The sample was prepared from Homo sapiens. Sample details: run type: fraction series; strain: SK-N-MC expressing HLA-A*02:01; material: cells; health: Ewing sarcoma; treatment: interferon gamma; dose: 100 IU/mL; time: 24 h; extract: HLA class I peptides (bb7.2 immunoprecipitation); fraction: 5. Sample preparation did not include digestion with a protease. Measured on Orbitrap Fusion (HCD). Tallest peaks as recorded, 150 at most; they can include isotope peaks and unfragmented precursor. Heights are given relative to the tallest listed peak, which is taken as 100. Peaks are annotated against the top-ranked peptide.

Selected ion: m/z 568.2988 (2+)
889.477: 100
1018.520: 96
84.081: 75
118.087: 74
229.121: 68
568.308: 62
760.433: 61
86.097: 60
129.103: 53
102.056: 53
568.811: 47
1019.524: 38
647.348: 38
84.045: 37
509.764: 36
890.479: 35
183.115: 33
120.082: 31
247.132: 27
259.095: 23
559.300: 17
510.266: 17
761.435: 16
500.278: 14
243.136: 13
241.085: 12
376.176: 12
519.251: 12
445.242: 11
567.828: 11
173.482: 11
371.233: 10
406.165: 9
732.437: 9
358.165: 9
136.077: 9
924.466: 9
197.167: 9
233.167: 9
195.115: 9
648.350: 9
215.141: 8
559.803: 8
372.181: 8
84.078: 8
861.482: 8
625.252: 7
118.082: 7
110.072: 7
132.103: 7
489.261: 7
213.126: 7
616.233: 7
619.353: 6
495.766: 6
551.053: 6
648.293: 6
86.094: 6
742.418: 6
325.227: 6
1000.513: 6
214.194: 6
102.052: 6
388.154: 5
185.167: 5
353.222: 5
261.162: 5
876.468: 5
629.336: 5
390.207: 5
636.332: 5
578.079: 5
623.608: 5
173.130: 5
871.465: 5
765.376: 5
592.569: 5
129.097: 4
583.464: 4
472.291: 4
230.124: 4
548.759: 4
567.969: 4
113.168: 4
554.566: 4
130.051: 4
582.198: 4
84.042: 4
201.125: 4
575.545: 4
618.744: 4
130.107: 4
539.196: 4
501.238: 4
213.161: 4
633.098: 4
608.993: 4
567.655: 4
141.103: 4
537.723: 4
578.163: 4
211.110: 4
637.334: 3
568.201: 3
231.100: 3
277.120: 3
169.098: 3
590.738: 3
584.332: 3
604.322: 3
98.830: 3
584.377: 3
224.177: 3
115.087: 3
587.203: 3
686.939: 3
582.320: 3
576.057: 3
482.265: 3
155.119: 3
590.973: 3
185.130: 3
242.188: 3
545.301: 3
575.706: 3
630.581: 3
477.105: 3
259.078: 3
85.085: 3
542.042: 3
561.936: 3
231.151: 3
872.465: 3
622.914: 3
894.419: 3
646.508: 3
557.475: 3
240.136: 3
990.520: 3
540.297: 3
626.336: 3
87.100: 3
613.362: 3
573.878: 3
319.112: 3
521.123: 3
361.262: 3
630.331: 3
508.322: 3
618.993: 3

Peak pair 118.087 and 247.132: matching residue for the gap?
The peaks are 129.045 apart, matching glutamate (E) with residue mass 129.043.

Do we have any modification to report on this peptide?
Modifications to report: none.

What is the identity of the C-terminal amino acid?
V = valine.

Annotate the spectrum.
118.087 (y1+), 247.132 (y2+), 376.176 (y3+), 489.261 (y4+), 636.332 (y5+), 765.376 (y6+), 894.419 (y7+), 242.188 (b2+), 371.233 (b3+), 500.278 (b4+), 647.348 (b5+), 760.433 (b6+), 889.477 (b7+), 445.242 (b7++), 1018.520 (b8+), 509.764 (b8++), 229.121 (y2-H2O+), 358.165 (y3-H2O+), 224.177 (b2-H2O+), 353.222 (b3-H2O+), 482.265 (b4-H2O+), 629.336 (b5-H2O+), 742.418 (b6-H2O+), 871.465 (b7-H2O+), 1000.513 (b8-H2O+), 214.194 (a2+), 619.353 (a5+), 732.437 (a6+), 861.482 (a7+), 990.520 (a8+), 559.300 (precursor-H2O++), 568.308 (precursor++), 215.141 (internal-IE-CO), 231.100 (internal-EE-CO), 233.167 (internal-FL-CO), 241.085 (internal-EE-H2O), 243.136 (internal-IE), 259.095 (internal-EE), 261.162 (internal-FL), 277.120 (internal-EF), 372.181 (internal-IEE), 388.154 (internal-EEF-H2O), 390.207 (internal-EFL), 406.165 (internal-EEF), 519.251 (internal-IEEF), 84.045 (immonium E-H2O), 84.081 (immonium K-NH3), 86.097 (immonium L/I), 102.056 (immonium E), 120.082 (immonium F), 85.085 (immonium K-NH3 iso1), 87.100 (immonium L/I iso1), 230.124 (y2-H2O+ iso1), 510.266 (b8++ iso1), 559.803 (precursor-H2O++ iso1), 568.811 (precursor++ iso1), 637.334 (y5+ iso1), 648.350 (b5+ iso1), 761.435 (b6+ iso1), 872.465 (b7-H2O+ iso1), 890.479 (b7+ iso1), 1019.524 (b8+ iso1)

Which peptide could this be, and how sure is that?
KIEEFLEEV (confidence 0.99)

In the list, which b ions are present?
b2, b3, b4, b5, b6, b7 and b8.

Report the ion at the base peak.
For m/z 889.477, the assignment is b7+: the first 7 residues (KIEEFLE), charge 1+.

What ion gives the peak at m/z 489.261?
At m/z 489.261 the ion is y4+, which denotes the last 4 residues (LEEV), charge 1+.

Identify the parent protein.
Chloride intracellular channel protein 4 (CLIC4, Q9Y696), residues 90 to 98.